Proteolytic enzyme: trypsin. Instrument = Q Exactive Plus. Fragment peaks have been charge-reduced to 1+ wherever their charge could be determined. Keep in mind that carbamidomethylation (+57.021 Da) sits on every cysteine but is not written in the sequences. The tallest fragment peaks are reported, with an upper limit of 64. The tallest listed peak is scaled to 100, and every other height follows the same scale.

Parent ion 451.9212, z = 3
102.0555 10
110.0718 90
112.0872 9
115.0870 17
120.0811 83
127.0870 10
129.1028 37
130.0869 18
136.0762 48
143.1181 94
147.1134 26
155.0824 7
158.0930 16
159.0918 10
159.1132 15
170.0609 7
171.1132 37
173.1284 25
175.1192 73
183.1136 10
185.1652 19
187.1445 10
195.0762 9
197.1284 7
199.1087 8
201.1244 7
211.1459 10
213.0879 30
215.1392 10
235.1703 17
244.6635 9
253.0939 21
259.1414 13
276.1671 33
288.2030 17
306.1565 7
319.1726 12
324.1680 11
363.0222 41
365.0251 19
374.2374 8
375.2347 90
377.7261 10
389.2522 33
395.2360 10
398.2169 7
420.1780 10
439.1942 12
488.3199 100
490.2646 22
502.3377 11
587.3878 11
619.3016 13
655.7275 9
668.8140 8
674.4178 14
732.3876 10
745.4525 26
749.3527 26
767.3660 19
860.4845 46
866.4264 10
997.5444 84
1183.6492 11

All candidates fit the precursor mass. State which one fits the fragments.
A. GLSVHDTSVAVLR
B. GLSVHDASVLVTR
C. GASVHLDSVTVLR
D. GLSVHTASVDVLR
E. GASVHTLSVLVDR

Answer: B
In terms of matched b and y ions, the counts are 7 for A, 14 for B, 8 for C, 6 for D and 1 for E.

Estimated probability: 99%
Peaks accounted for: imm H (110.0718) | imm R-NH3 (112.0872) | a2 (143.1181) | y1-NH3 (158.0930) | b2 (171.1132) | int(LS-CO) (173.1284) | y1 (175.1192) | int(LS-H2O) (183.1136) | int(LS) (201.1244) | y4²⁺ (244.6635) | int(HD) (253.0939) | y2-NH3 (259.1414) | y2 (276.1671) | int(SVH-H2O) (306.1565) | int(SVH) (324.1680) | y3 (375.2347) | int(SVHD) (439.1942) | y4 (488.3199) | b10²⁺ (490.2646) | y5 (587.3878) | y6 (674.4178) | y7 (745.4525) | b8-H2O (749.3527) | b8 (767.3660) | y8 (860.4845) | y9 (997.5444) | y11 (1183.6492)